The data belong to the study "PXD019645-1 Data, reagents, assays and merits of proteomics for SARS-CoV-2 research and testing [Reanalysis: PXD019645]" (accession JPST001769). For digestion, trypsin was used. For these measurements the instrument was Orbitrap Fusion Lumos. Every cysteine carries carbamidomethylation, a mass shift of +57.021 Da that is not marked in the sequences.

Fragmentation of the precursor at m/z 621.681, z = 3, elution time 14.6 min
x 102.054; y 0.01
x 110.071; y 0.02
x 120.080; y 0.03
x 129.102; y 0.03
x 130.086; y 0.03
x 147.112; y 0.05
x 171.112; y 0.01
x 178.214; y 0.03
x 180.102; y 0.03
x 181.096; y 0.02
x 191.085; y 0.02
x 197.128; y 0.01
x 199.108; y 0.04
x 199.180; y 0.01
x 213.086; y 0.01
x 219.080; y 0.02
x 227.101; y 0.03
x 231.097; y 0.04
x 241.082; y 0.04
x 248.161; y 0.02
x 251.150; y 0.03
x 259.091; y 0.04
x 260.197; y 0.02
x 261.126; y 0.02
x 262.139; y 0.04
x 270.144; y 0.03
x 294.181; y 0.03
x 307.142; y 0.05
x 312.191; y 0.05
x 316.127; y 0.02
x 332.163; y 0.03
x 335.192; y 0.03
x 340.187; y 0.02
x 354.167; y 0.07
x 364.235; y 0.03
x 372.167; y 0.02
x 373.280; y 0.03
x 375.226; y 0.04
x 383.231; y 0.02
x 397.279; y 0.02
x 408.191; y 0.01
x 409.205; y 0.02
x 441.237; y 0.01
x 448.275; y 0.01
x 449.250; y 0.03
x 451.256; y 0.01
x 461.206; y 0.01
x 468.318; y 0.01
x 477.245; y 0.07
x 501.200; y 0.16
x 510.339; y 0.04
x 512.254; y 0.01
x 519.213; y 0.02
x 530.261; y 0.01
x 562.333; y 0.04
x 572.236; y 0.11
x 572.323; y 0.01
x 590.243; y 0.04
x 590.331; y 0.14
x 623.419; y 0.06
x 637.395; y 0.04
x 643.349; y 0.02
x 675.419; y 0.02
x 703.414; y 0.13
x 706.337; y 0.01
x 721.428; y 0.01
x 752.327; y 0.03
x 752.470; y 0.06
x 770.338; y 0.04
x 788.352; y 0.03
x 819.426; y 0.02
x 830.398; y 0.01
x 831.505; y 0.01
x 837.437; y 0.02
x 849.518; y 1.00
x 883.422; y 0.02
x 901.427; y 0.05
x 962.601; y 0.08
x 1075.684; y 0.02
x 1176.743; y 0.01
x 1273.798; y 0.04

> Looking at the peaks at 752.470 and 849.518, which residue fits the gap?
The observed gap, 97.048, agrees with the residue mass of proline (P), 97.053.

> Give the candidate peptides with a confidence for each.
EELM(+15.99)APTLLPELHLLK
Reliability: very high

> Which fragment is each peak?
[(147.11, "y1"), (260.20, "y2"), (373.28, "y3"), (510.34, "y4"), (623.42, "y5"), (752.47, "y6"), (849.52, "y7"), (962.60, "y8"), (1075.68, "y9"), (1176.74, "y10"), (1273.80, "y11"), (637.40, "y11^2"), (259.09, "b2"), (519.21, "b4"), (590.24, "b5"), (788.35, "b7"), (901.43, "b8"), (129.10, "y1-18"), (130.09, "y1-17"), (831.51, "y7-18"), (241.08, "b2-18"), (354.17, "b3-18"), (501.20, "b4-18"), (572.24, "b5-18"), (770.34, "b7-18"), (837.44, "b8-64"), (883.42, "b8-18"), (102.05, "a1"), (231.10, "a2"), (171.11, "internal PT-28"), (181.10, "internal PT-18"), (191.09, "internal M(+15.99)A-28"), (199.11, "internal PT"), (219.08, "internal M(+15.99)A"), (227.10, "internal PE"), (251.15, "internal LH"), (261.13, "internal LM(+15.99)"), (270.14, "internal APT"), (294.18, "internal PTL-18"), (312.19, "internal PTL"), (332.16, "internal LM(+15.99)A"), (340.19, "internal LPE"), (364.24, "internal LHL"), (461.21, "internal ELM(+15.99)A"), (477.25, "internal PELH"), (590.33, "internal PELHL"), (703.41, "internal PELHLL"), (110.07, "imm(H)")]

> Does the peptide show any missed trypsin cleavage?
There are none.

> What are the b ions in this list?
b2, b4, b5, b7 and b8.